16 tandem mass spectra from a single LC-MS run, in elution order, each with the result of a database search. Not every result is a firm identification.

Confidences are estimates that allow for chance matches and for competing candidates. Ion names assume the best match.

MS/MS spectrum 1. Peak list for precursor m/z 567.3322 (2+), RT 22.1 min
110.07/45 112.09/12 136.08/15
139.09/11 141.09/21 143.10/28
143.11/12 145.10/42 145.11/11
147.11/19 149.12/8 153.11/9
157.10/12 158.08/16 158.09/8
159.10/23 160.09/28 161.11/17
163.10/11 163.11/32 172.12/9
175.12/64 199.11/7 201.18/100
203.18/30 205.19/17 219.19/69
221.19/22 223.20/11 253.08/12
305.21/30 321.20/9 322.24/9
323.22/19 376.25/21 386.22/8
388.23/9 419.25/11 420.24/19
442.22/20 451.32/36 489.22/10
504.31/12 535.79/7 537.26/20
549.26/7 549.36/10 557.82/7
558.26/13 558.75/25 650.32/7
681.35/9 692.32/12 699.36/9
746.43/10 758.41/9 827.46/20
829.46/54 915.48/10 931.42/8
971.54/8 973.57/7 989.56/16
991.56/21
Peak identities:
175.12  y1
388.23  y3
758.41  y6
376.25  b1
504.31  b2
746.43  b4
158.09  y1-NH3
112.09  imm. R-NH3
Candidates, best first:
* (itraq8)-AQLEVNR, probability 0.80

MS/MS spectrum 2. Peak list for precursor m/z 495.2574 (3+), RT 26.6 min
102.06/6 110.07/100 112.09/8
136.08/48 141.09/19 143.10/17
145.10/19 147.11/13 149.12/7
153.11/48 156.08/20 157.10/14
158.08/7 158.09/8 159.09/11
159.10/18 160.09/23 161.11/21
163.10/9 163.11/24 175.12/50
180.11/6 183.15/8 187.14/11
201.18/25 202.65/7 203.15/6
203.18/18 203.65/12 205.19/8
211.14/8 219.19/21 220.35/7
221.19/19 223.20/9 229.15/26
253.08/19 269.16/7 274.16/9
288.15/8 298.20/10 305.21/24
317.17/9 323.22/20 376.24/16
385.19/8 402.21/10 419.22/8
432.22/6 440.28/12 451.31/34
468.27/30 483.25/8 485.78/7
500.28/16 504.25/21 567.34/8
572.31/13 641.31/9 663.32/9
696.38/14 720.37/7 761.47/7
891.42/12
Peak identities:
175.12  y1
504.25  y5
641.31  y6
468.27  b1
567.34  b2
696.38  b3
158.09  y1-NH3
440.28  a1
102.06  imm. E
110.07  imm. H
112.09  imm. R-NH3
136.08  imm. Y
Candidates, best first:
* (itraq8)-YVEFHSQGGR, probability 0.99
Error: -1.3 ppm
Share of listed intensity explained: 30%

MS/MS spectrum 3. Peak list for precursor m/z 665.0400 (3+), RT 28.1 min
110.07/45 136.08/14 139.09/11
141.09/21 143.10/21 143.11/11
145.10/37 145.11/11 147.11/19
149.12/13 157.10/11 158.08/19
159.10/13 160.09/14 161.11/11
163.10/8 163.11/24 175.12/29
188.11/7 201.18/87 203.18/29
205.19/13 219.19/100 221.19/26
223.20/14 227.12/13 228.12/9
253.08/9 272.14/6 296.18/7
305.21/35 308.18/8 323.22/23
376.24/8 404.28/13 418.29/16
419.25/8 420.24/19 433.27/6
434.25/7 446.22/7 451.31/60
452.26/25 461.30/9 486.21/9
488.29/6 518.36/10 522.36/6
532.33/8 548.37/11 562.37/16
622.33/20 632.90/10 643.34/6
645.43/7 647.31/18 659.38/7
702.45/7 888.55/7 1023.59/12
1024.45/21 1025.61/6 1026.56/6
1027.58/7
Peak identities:
451.31  y1
522.36  y2
419.25  b1
532.33  b2
645.43  b3
702.45  b4
888.55  b6
1025.61  b7
659.38  precursor-NH3+++
110.07  imm. H
Candidates, best first:
* (itraq8)-NLIGVSHTESEAK(itraq8), probability 0.90
Error: -6.0 ppm
Share of listed intensity explained: 15%

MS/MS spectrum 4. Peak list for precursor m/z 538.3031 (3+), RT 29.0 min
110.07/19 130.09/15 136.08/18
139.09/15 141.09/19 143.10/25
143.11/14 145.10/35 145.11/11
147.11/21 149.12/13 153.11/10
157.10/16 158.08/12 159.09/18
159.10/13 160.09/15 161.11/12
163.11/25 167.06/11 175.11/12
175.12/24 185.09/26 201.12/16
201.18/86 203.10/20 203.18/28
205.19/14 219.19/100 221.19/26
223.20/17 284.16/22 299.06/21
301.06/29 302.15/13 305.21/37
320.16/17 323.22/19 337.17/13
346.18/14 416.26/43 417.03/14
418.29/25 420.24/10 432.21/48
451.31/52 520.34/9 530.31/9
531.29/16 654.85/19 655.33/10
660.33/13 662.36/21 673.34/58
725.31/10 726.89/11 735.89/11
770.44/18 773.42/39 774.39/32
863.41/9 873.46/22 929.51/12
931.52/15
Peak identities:
451.31  y1
420.24  b1
346.18  b3++
863.41  b5
432.21  b5++
159.09  imm. W
Candidates, best first:
* (itraq8)-DRDGDLWK(itraq8), probability 0.90
Error: +2.8 ppm
Share of listed intensity explained: 11%

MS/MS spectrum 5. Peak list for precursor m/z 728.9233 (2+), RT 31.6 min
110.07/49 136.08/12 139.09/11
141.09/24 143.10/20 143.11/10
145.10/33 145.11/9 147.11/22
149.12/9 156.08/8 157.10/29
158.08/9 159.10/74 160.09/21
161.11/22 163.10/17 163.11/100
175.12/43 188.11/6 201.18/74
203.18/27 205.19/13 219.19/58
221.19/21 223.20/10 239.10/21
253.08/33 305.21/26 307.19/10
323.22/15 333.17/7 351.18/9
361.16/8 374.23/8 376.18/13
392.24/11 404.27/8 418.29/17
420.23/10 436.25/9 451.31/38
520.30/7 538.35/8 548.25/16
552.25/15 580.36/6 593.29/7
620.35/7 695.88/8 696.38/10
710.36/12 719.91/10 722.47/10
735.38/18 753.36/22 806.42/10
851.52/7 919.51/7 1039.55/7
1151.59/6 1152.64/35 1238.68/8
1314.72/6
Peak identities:
451.31  y1
538.35  y2
722.47  y4
392.24  b1
620.35  b3
735.38  b4
806.42  b5
919.51  b6
719.91  precursor-H2O++
305.21  whole tag
Candidates, best first:
* (itraq8)-SVEDALSK(itraq8), probability 0.90
Error: -5.1 ppm
Share of listed intensity explained: 12%

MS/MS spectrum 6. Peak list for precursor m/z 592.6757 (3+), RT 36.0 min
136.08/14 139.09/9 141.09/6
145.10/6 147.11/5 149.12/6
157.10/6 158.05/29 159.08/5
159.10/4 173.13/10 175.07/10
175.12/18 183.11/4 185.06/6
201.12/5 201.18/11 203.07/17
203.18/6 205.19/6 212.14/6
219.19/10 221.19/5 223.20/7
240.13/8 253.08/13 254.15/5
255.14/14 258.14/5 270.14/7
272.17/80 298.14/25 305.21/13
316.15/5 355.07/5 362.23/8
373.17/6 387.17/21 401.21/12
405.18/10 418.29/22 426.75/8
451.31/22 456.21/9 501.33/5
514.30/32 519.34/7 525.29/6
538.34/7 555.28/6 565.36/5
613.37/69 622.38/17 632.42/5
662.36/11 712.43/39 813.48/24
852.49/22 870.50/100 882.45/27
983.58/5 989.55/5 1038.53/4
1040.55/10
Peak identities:
451.31  y1
565.36  y2
622.38  y3
418.29  b1
519.34  b2
632.42  b3
501.33  b2-H2O
989.55  b8-H2O
305.21  whole tag
Candidates, best first:
* (itraq8)-ITISGSGSFGNK(itraq8), probability 0.90
Error: +0.8 ppm
Share of listed intensity explained: 11%

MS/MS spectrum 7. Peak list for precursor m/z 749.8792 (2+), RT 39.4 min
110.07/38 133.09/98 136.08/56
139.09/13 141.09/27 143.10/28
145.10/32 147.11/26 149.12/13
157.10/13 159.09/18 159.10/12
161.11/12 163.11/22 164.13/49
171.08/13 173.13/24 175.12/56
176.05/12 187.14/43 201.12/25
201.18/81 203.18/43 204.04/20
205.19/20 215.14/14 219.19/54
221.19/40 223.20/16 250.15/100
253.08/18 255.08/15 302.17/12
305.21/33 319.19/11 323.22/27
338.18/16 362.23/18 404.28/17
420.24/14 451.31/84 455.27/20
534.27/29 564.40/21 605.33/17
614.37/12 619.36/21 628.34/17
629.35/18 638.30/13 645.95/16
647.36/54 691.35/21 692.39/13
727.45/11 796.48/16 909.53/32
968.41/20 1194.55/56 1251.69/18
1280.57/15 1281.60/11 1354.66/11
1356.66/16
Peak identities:
175.12  y1
638.30  y4
362.23  b1
136.08  imm. Y
159.09  imm. W
Candidates, best first:
* (itraq8)-GEQIENYWR, probability 0.90
Error: -5.4 ppm
Share of listed intensity explained: 9%

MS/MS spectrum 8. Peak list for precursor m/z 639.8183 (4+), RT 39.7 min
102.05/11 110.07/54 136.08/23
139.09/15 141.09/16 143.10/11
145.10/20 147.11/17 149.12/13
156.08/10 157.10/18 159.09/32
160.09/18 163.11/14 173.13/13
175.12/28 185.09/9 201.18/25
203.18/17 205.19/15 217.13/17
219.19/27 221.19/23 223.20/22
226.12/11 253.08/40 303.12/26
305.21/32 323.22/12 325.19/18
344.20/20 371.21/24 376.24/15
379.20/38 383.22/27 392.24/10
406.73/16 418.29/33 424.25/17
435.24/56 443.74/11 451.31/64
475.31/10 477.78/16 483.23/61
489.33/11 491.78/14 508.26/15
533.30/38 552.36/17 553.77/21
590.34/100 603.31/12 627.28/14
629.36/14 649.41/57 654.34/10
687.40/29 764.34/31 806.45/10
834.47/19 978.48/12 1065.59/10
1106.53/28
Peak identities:
175.12  y1
383.22  y3
627.28  y5
764.34  y6
978.48  y8
1106.53  y10
553.77  y10++
603.31  y11++
418.29  b1
475.31  b2
590.34  b3
687.40  b4
834.47  b5
102.05  imm. E
110.07  imm. H
Candidates, best first:
* (itraq8)-IGDPFAEDTTVGATIHEDHAR, probability 0.99
Error: -4.6 ppm
Share of listed intensity explained: 29%

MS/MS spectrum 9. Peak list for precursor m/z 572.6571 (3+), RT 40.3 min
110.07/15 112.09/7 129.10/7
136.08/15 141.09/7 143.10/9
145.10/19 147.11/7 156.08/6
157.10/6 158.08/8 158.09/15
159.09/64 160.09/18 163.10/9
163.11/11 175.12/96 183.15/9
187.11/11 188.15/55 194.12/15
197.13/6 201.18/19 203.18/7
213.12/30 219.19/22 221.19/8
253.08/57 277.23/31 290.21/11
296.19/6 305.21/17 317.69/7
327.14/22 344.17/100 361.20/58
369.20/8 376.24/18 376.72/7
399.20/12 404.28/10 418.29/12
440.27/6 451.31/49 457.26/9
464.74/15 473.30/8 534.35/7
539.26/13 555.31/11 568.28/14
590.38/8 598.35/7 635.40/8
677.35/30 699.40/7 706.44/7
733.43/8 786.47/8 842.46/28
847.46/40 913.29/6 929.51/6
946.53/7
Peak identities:
451.31  y1
598.35  y2
699.40  y3
376.24  b1
677.35  b3
847.46  b5
946.53  b6
635.40  y3-CH4SO
706.44  y4-CH4SO
376.72  y4-H2O++
159.09  imm. W
Candidates, best first:
* (itraq8)-AWDLGVATM(ox)K(itraq8), probability 0.99
Error: -2.5 ppm
Share of listed intensity explained: 21%

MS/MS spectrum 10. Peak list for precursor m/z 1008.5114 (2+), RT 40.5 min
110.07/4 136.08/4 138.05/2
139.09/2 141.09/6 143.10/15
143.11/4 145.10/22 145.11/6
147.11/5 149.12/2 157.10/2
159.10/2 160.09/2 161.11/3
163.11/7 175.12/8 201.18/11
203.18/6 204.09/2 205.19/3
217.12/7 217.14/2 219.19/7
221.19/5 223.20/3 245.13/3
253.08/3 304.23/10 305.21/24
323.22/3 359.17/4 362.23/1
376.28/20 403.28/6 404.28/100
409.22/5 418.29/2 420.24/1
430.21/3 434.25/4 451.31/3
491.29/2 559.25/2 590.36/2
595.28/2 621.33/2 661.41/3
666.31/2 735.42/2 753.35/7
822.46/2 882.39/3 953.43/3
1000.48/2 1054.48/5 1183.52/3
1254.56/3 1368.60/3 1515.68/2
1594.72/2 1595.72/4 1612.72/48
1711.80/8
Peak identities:
175.12  y1
409.22  y3
595.28  y5
666.31  y6
753.35  y7
882.39  y8
953.43  y9
1054.48  y10
1183.52  y11
1254.56  y12
1368.60  y13
1515.68  y14
1612.72  y15
404.28  b1
245.13  y2-NH3
1594.72  y15-H2O
376.28  a1
359.17  internal PFN
430.21  internal PFNA
559.25  internal PFNAE
Candidates, best first:
* (itraq8)-VPFNAETAESAGEFSR, probability 0.90
Error: +8.9 ppm
Share of listed intensity explained: 51%

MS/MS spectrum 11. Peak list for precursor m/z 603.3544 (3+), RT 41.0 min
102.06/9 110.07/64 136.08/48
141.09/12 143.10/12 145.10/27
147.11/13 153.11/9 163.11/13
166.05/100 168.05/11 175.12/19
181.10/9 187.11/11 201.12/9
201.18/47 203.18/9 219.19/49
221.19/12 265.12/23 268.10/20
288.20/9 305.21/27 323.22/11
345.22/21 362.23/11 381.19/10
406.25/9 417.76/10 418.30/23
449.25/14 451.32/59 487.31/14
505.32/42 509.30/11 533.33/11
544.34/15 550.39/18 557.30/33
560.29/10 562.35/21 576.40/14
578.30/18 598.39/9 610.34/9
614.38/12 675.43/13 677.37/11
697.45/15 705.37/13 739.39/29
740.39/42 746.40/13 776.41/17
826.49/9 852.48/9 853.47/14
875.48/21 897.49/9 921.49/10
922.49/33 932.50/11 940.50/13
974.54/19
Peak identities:
451.32  y1
550.39  y2
697.45  y3
417.76  y4++
418.30  b1
533.33  b2
705.37  b4
776.41  b5
875.48  b6
974.54  b7
505.32  a2
562.35  a3
110.07  imm. H
Candidates, best first:
* (itraq8)-LDGDAVVHFVK(itraq8), probability 0.99
Error: -2.2 ppm
Share of listed intensity explained: 26%

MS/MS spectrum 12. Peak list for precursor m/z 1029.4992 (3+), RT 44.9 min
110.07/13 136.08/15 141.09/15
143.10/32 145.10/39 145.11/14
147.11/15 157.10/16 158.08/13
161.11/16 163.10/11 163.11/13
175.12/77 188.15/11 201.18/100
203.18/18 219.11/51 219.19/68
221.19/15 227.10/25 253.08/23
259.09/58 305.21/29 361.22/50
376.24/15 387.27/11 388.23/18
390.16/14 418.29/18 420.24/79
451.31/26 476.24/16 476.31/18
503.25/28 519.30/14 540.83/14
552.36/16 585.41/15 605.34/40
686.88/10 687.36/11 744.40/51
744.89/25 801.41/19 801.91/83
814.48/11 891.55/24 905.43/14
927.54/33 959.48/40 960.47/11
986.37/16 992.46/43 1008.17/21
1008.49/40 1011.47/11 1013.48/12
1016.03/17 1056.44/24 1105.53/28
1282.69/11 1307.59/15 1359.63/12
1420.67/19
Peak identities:
175.12  y1
361.22  y3
476.24  y4
1056.44  y9
420.24  b1
519.30  b2
476.31  b3++
540.83  b4++
605.34  b5++
686.88  b6++
744.40  b7++
801.91  b8++
959.48  b11++
1016.03  b12++
1105.53  y10-CH4SO
1307.59  y12-CH4SO
1420.67  y13-CH4SO
136.08  imm. Y
Candidates, best first:
* (itraq8)-DVK(itraq8)EEYDDLSDLSSM(ox)QMDSVR, probability 0.65
* (itraq8)-DVK(itraq8)EEYDDLSDLSSMQM(ox)DSVR, probability 0.35

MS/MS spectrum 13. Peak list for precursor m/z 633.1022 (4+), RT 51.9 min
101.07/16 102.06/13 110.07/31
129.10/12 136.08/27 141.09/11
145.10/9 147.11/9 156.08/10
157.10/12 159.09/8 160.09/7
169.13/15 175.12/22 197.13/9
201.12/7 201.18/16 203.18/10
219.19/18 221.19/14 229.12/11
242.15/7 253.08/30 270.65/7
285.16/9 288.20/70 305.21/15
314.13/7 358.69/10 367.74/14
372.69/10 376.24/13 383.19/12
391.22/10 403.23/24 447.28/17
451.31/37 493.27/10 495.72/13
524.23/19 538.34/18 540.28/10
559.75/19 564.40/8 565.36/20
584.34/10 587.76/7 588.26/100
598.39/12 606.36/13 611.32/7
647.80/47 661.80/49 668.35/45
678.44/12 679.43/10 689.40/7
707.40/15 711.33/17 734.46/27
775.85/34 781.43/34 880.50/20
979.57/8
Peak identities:
451.31  y1
565.36  y2
678.44  y3
493.27  b2
606.36  b3
707.40  b4
689.40  b4-H2O
101.07  imm. Q
102.06  imm. E
136.08  imm. Y
Candidates, best first:
* (itraq8)-MGLTPTDVAEGYQLALNK(itraq8), probability 0.90
Error: +1.1 ppm
Share of listed intensity explained: 15%

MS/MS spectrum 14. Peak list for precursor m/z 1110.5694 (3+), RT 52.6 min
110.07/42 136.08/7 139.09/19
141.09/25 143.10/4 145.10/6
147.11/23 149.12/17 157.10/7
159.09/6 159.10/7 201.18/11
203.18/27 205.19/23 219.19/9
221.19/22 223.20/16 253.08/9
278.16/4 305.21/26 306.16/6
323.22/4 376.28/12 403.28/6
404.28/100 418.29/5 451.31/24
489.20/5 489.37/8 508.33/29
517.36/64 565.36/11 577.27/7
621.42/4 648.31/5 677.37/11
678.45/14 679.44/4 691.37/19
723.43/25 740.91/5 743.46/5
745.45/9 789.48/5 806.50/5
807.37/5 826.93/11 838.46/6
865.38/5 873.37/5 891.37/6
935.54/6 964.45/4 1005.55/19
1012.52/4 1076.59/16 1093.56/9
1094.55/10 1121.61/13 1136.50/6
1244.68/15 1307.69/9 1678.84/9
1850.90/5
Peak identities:
451.31  y1
508.33  y2
621.42  y3
678.45  y4
806.50  y5
935.54  y6
1121.61  y8
1307.69  y9
1678.84  y12
404.28  b1
517.36  b2
743.46  b4
1005.55  b6
1076.59  b7
1244.68  b9
691.37  b10++
740.91  b11++
789.48  y5-NH3
376.28  a1
489.37  a2
157.10  internal VG
306.16  internal PAH
489.20  internal PEFD
110.07  imm. H
159.09  imm. W
Candidates, best first:
* (itraq8)-VLPEFDAPAHVGNGWQWGEEQGLGK(itraq8), probability 0.99
Error: -6.8 ppm
Share of listed intensity explained: 52%

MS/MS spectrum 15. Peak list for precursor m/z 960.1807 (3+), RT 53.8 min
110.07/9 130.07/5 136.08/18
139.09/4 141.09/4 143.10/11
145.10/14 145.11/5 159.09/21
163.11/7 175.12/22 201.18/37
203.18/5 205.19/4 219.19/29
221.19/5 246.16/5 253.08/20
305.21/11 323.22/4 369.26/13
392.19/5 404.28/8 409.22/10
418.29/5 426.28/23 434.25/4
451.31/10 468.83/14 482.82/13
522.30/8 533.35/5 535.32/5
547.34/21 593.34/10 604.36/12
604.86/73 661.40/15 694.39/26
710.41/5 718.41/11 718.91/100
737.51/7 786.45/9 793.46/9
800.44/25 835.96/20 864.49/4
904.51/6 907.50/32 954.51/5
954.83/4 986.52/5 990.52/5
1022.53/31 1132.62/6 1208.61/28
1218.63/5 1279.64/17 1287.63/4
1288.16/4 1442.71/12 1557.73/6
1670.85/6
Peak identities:
175.12  y1
246.16  y2
409.22  y3
522.30  y4
593.34  y5
694.39  y6
793.46  y7
907.50  y8
1022.53  y9
1208.61  y10
1279.64  y11
1442.71  y12
1557.73  y13
737.51  b1
369.26  b1++
426.28  b2++
482.82  b3++
547.34  b4++
604.86  b5++
661.40  b6++
718.91  b7++
800.44  b8++
835.96  b9++
986.52  b11++
392.19  y3-NH3
136.08  imm. Y
159.09  imm. W
Candidates, best first:
* (itraq8)-K(itraq8)NIEDLDYAWDNVTALYAR, probability 0.99
Error: +2.8 ppm
Share of listed intensity explained: 65%

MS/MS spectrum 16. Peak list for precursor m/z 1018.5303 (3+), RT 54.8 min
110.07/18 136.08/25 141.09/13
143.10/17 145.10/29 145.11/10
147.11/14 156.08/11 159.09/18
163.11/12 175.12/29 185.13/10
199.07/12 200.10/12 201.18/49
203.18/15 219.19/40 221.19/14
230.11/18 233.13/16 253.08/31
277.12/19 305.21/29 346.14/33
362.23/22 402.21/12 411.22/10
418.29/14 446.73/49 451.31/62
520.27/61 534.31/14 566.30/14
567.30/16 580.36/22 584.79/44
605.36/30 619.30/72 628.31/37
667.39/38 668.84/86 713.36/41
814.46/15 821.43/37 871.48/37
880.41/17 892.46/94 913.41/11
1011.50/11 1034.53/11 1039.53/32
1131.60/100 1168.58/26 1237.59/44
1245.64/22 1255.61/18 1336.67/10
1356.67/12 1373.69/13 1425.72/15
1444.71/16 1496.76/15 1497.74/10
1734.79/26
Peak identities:
451.31  y1
580.36  y2
667.39  y3
814.46  y4
871.48  y5
1034.53  y6
1131.60  y7
566.30  y7++
1245.64  y8
1373.69  y9
1444.71  y10
362.23  b1
534.31  b3
605.36  b4
821.43  b6
892.46  b7
1039.53  b8
1168.58  b9
1255.61  b10
1425.72  b12
1496.76  b13
1356.67  y9-NH3
1237.59  b10-H2O
1336.67  b11-H2O
185.13  internal AI
200.10  internal AQ
230.11  internal AAS
277.12  internal FE
136.08  imm. Y
Candidates, best first:
* (itraq8)-GTAASEAFESVAAIAQNPYGFSEK(itraq8), probability 0.99
Error: +2.9 ppm
Share of listed intensity explained: 46%

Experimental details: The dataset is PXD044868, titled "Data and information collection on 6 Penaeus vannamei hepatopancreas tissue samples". Sampled organism(s): Penaeus vannamei. Experimental condition: material: hepatopancreas; treatment: white spot syndrome virus infection; time: 12 h post infection. Proteolysis was carried out with trypsin. The instrument was Q Exactive HF.